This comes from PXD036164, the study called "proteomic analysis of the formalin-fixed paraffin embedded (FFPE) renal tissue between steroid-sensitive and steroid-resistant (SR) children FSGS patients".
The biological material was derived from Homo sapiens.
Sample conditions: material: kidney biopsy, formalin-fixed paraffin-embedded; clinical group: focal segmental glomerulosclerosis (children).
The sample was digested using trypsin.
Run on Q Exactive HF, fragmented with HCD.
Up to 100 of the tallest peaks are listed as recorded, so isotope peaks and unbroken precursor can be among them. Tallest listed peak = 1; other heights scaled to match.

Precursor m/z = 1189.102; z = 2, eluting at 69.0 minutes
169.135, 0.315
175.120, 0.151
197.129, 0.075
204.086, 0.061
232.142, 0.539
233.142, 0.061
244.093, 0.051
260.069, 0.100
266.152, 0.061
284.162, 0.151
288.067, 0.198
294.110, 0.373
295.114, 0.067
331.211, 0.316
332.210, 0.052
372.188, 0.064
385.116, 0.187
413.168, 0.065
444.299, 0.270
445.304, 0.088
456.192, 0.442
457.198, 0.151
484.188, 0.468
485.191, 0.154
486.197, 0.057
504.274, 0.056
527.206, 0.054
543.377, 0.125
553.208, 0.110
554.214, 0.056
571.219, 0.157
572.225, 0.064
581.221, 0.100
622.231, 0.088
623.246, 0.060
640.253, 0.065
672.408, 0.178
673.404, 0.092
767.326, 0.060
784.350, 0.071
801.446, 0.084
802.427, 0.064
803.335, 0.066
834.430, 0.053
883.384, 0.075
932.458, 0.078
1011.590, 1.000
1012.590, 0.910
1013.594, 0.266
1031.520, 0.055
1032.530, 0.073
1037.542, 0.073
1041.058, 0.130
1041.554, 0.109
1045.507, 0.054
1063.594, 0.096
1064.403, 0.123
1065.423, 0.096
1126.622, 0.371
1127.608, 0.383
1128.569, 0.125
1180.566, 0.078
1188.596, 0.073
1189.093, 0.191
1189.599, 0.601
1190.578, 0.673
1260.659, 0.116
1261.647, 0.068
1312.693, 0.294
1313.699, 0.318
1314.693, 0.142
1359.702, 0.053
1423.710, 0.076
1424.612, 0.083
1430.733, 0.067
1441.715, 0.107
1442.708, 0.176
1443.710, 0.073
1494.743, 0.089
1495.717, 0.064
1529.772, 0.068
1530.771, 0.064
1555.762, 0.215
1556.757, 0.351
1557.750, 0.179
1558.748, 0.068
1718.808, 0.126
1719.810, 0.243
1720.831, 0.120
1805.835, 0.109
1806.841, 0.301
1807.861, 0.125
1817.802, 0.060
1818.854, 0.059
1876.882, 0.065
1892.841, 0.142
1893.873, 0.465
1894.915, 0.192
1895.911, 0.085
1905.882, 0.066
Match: (cam)-SINPDEAVAYGAAVQAAILM(ox)GDK 0.35
Precursor neutral mass: 2376.189 Da
Peak assignments:
  372.188 b3+
  767.326 b7-NH3+
  784.350 b7+
  834.430 y8+
  1180.566 prec-NH3++
  1189.093 prec++
  1260.659 y13+
  1423.710 y14+
  1494.743 y15+
  1894.915 b19-NH3+
  1895.911 b19-NH3+ M+1